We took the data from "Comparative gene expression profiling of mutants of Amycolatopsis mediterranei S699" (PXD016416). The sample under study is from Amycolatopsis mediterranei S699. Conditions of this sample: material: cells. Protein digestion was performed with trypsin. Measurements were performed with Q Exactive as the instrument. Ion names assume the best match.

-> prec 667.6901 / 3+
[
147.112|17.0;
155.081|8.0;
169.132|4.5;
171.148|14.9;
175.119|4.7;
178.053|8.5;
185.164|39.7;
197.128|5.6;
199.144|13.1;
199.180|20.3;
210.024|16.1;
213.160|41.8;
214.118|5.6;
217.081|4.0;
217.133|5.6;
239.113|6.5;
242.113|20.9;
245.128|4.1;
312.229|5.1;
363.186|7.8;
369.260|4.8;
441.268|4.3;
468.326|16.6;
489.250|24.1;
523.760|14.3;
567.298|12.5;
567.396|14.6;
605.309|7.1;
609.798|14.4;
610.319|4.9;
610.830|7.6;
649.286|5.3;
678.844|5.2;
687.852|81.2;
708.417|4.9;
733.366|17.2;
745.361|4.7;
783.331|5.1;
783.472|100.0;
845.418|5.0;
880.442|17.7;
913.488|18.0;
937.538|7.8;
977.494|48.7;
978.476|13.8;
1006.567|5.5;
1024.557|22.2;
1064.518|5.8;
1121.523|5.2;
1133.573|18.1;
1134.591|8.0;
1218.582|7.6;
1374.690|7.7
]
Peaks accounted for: [(783.472, "b7"), (977.494, "y8"), (213.160, "int IV"), (185.164, "int IV-CO"), (489.250, "y8^2"), (1024.557, "b10"), (242.113, "int PGS"), (880.442, "y7"), (733.366, "y6"), (147.112, "y1"), (468.326, "b4"), (171.148, "int VV-CO"), (567.396, "b5"), (609.798, "y11^2"), (523.760, "y9-H2O^2"), (199.144, "int VV"), (155.081, "int PG"), (363.186, "y3"), (937.538, "b9"), (1218.582, "y11"), (605.309, "y5"), (1064.518, "y9"), (217.133, "int PF-CO"), (1006.567, "b10-H2O"), (1121.523, "y10"), (312.229, "int IVV"), (369.260, "b3"), (245.128, "int PF"), (217.081, "int TD")]
Ranking:
  RIVVVTDPGSPFQELSEK, probability 0.90
Modifications: none
Matched intensity: 65%
Protein: Glucose-6-phosphate isomerase (RAM_14265, A0A9R0NVF2)
Organism: Amycolatopsis mediterranei
Order not fixed by the main ion series: R1-V3, T6-D7, E14-L15, S16-E17